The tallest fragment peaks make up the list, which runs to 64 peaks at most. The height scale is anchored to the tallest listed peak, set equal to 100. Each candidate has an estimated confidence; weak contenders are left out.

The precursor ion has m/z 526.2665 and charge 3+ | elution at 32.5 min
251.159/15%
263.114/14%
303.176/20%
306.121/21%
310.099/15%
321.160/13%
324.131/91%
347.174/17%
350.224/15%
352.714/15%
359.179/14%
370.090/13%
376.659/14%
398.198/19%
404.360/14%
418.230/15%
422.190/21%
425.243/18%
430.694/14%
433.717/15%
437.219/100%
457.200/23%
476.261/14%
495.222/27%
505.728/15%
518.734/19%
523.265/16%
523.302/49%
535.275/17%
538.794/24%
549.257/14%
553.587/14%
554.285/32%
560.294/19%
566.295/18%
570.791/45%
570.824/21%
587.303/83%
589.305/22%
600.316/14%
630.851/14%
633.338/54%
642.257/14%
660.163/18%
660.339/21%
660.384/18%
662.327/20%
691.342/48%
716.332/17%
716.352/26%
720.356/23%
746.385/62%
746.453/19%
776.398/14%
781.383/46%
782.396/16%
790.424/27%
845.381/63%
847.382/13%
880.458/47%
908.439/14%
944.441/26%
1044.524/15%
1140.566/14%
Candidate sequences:
- DAHIPVVEEHVM[Oxidation]GK - strong
PTMs: oxidation on M12 | Explained intensity: 49% | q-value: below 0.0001 | From protein: Microtubule-associated protein 2 (MAP2, P11137) | Location: 393-406 | Species: Homo sapiens | Neutral mass: 1575.778 Da
Peak assignments:
- 587.303: y5+
- 716.332: y6+ +E
- 845.381: y7+ +E
- 944.441: y8+ +V
- 1140.566: y10+ +PV
- 570.791: y10++
- 324.131: b3+ +DAH
- 437.219: b4+ +I
- 633.338: b6+ +PV
- 523.302: y5-CH4SO+
- 781.383: y7-CH4SO+
- 880.458: y8-CH4SO+
- 538.794: y10-CH4SO++
- 306.121: b3-H2O+
- 425.243: int PVVE
- 495.222: int VEEH
- 554.285: int PVVEE
- 691.342: int PVVEEH

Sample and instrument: Sample source (organism): Homo sapiens. Conditions of this sample: material: cerebral cortex; clinical group: Alzheimer disease; extract: sarkosyl-insoluble fraction. Digest: trypsin. Which instrument? timsTOF Pro.